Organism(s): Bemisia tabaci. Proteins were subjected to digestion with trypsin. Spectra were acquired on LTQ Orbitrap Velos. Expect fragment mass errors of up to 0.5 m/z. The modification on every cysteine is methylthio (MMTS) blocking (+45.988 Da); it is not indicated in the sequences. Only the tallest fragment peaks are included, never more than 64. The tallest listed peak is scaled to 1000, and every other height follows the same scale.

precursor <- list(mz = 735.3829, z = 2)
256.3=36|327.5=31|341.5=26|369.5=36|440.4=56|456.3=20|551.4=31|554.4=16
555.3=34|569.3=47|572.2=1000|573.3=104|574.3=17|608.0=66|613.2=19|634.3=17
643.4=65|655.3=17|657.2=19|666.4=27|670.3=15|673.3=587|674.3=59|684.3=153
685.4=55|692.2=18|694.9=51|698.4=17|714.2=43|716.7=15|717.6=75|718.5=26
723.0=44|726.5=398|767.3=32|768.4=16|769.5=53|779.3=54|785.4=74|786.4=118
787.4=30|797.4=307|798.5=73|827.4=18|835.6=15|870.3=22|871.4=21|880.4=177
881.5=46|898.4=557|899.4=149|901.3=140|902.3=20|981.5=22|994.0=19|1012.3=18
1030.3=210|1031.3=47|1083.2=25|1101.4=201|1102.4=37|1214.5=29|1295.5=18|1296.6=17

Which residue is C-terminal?
R (arginine).

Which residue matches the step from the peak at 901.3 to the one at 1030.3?
Gap 129.0: glutamate (E), residue mass 129.0.

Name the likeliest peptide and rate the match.
ALAIAEDLTPNGER
P(correct): 99%
Other candidates: -

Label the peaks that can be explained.
m/z 569.3: b6
m/z 572.2: y5
m/z 573.3: y5 isotope
m/z 608.0: y11++
m/z 643.4: y12++
m/z 666.4: b7-H2O
m/z 673.3: y6
m/z 674.3: y6 isotope
m/z 684.3: b7
m/z 685.4: b7 isotope
m/z 726.5: parent-H2O++
m/z 779.3: b8-H2O
m/z 786.4: y7
m/z 787.4: y7 isotope
m/z 797.4: b8
m/z 798.5: b8 isotope
m/z 880.4: b9-H2O
m/z 881.5: b9-H2O isotope
m/z 898.4: b9
m/z 899.4: b9 isotope
m/z 901.3: y8
m/z 902.3: y8 isotope
m/z 1030.3: y9
m/z 1031.3: y9 isotope
m/z 1101.4: y10
m/z 1102.4: y10 isotope
m/z 1214.5: y11